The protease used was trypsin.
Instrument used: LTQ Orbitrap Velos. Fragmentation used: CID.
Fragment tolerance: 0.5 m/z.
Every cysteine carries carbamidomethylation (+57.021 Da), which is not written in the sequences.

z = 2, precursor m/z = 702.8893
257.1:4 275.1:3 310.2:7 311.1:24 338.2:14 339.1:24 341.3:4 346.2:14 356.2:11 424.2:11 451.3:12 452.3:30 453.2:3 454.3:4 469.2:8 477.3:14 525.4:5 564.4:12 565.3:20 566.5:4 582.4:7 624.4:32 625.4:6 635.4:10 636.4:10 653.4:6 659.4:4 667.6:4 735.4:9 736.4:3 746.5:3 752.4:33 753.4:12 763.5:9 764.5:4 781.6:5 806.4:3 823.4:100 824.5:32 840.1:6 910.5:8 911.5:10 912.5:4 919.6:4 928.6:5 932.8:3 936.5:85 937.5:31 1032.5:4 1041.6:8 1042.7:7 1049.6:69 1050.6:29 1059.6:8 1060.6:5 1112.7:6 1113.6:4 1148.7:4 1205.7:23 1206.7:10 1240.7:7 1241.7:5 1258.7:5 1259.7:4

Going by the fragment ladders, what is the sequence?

The precursor has m/z 702.8893 and charge 2+, which gives a neutral mass of 1403.764 Da.

y series, C-terminal residue first, counted from water plus a proton (19.018):
y2 275.1: +256.1 = maybe K/Q + K/Q
y3 346.2: +71.1 = A
y4 477.3: +131.1 = M
y5 624.4: +147.1 = F
y6 752.4: +128.0 = K/Q
y7 823.4: +71.0 = A
y8 936.5: +113.1 = L/I
y9 1049.6: +113.1 = L/I
y10 1148.7: +99.1 = V
y11 1205.7: +57.0 = G
From: last y ion; to: whole peptide (MH+); difference: 199.1 = a gap that may be A + K/Q (this step gives no order)

Here is the b series, read from the N-terminus and starting from a proton (1.007):
b ion 257.1: +256.1 = maybe K/Q + K/Q
b ion 356.2: +99.1 = V
b ion 469.2: +113.0 = L/I
b ion 582.4: +113.2 = L/I
b ion 653.4: +71.0 = A
b ion 781.6: +128.2 = K/Q
b ion 928.6: +147.0 = F
b ion 1059.6: +131.0 = M
b ion 1258.7: +199.1 = a gap that may be A + K/Q (this step gives no order)
Between the last b ion and the whole peptide (MH+ - H2O): 128.1 = K/Q

Given the precursor mass, the b ion at 1258.7 and the y ion at 275.1 break bonds that are 128.0 apart: K/Q

Putting the steps together: [199.1]GVLLA(K/Q)FMA(K/Q)(K/Q). This is not a full sequence. Read L as L or I.

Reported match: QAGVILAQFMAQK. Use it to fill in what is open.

199.1 Da is QA, whose residues add up to 199.096.
The peptide's calculated mass is 1403.760 Da.

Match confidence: 0.99
Peak assignments: y7 = 823.4, y8 = 936.5, y9 = 1049.6, y6 = 752.4, y5 = 624.4, y7 isotope = 824.5, y8 isotope = 937.5, b5-NH3 = 452.3, y9 isotope = 1050.6, b4-NH3 = 339.1, y11 = 1205.7, b6-NH3 = 565.3, b4-H2O = 338.2, y3 = 346.2, y4 = 477.3, y6 isotope = 753.4, b6-H2O = 564.4, b5-H2O = 451.3, b4 = 356.2, b9-NH3 = 911.5, b7-H2O = 635.4, y11 isotope = 1206.7, b8-H2O = 763.5, y6-NH3 = 735.4, b10 = 1059.6, b10-H2O = 1041.6, b9-H2O = 910.5, b5 = 469.2, b6 = 582.4, b12-H2O = 1240.7, y5 isotope = 625.4, b11-H2O = 1112.7, b7 = 653.4, b12 = 1258.7, b9 = 928.6, b8 = 781.6, b10 isotope = 1060.6, y9++ = 525.4, b6-NH3 isotope = 566.5, b3 = 257.1, b9-NH3 isotope = 912.5, y8-NH3 = 919.6, y10 = 1148.7, y9-NH3 = 1032.5, b5-NH3 isotope = 453.2, y2 = 275.1, y7-NH3 = 806.4, y6-NH3 isotope = 736.4